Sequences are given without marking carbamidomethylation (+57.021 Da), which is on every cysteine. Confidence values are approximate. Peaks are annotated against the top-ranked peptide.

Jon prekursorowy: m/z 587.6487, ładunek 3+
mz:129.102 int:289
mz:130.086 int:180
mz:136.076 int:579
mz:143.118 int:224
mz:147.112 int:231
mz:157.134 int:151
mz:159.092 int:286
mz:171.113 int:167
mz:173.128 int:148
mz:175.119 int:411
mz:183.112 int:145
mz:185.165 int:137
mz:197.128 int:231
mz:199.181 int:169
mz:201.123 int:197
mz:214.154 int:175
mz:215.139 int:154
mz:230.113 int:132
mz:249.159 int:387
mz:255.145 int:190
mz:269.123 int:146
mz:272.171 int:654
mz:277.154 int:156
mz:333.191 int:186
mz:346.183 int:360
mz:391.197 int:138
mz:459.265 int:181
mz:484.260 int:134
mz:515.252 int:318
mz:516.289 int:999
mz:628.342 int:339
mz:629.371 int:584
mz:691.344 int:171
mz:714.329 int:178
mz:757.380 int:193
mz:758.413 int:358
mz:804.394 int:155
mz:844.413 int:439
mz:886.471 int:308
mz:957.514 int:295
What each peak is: 175.119 is y1 | 346.183 is y3 | 459.265 is y4 | 516.289 is y5 | 629.371 is y6 | 758.413 is y7 | 886.471 is y8 | 957.514 is y9 | 277.154 is b2 | 391.197 is b3 | 691.344 is b6 | 249.159 is a2 | 143.118 is IG-CO internal | 171.113 is IG internal | 230.113 is TQ internal | 136.076 is Imm-Y
Peptide candidates:
- YINATQIAQEIGLGNR [near certain, 99%]
Theoretical neutral mass: 1759.9217 Da; Mass error: +1.5 ppm; Matched intensity: 50%; Bonds covered: 11 of 15; Measured neutral mass: 1759.924 Da; Cleavage: one end was not made by the enzyme; Order not shown by the fragments: Y1-I2, A4-Q6, G14-N15

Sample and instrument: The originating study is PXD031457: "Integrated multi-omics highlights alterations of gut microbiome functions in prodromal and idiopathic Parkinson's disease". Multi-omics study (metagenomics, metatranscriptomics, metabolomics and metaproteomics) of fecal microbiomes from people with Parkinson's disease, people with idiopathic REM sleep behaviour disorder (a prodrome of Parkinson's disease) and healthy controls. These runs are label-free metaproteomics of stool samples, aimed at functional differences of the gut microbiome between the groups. Fecal proteins reduced (DTT), alkylated (iodoacetamide), SP3 bead clean-up, trypsin digestion, two peptide elution fractions; nanoLC on Acclaim PepMap C18 coupled via TriVersa NanoMate to Q Exactive HF, full MS 350-1550 m/z at 120,000 resolution, label-free. Proteins were cut into peptides with trypsin. Source instrument: Q Exactive HF.